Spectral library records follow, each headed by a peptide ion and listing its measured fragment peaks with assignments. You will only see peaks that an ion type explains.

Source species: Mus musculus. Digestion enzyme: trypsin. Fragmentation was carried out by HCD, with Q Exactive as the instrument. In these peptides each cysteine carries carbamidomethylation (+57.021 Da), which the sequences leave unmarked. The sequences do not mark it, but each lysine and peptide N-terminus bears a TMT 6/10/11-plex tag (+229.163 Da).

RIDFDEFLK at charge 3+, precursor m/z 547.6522
<pre>
102.055 -> 63 [immonium E]
120.081 -> 598 [immonium F]
193.639 -> 188 [b1++]
230.170 -> 352 [cleaved tag]
235.108 -> 25 [internal-DF-CO]
245.076 -> 23 [internal-DE]
263.102 -> 47 [internal-DF]
307.694 -> 1000 [b3++]
376.275 -> 604 [y1]
381.229 -> 40 [b4++]
386.272 -> 43 [b1]
438.742 -> 604 [b5++]
482.328 -> 64 [b2-NH3]
489.359 -> 364 [y2]
503.263 -> 123 [b6++]
562.800 -> 35 [y7-H2O++]
563.301 -> 42 [y7-H2O++ isotope]
576.798 -> 57 [b7++]
597.355 -> 251 [b3-NH3]
614.382 -> 69 [b3]
636.427 -> 148 [y3]
744.421 -> 45 [b4-NH3]
747.460 -> 35 [y4-H2O]
765.470 -> 81 [y4]
859.449 -> 89 [b5-NH3]
876.476 -> 130 [b5]
880.491 -> 23 [y5]
988.494 -> 34 [b6-NH3]
1005.517 -> 42 [b6]
1027.567 -> 40 [y6]
1124.591 -> 23 [y7-H2O]
</pre>
ID confidence: 99%

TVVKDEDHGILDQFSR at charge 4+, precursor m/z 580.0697
<pre>
110.072 -> 743 [immonium H]
120.081 -> 81 [immonium F]
158.092 -> 51 [y1-NH3]
175.119 -> 114 [y1]
195.088 -> 48 [internal-HG]
230.170 -> 512 [cleaved tag]
244.093 -> 42 [internal-DQ]
253.092 -> 35 [internal-DH]
331.217 -> 56 [b1]
392.192 -> 32 [y3-NH3]
409.218 -> 48 [y3]
430.285 -> 62 [b2]
443.809 -> 89 [b4++]
461.594 -> 203 [b8+++]
480.601 -> 125 [b9+++]
501.323 -> 312 [b5++]
519.267 -> 60 [y4-H2O]
520.248 -> 57 [y4-NH3]
529.353 -> 35 [b3]
537.278 -> 288 [y4]
565.844 -> 121 [b6++]
623.357 -> 1000 [b7++]
652.304 -> 140 [y5]
691.884 -> 36 [b8++]
720.397 -> 56 [b9++]
765.388 -> 176 [y6]
878.474 -> 36 [y7]
935.493 -> 118 [y8]
</pre>
ID confidence: 99%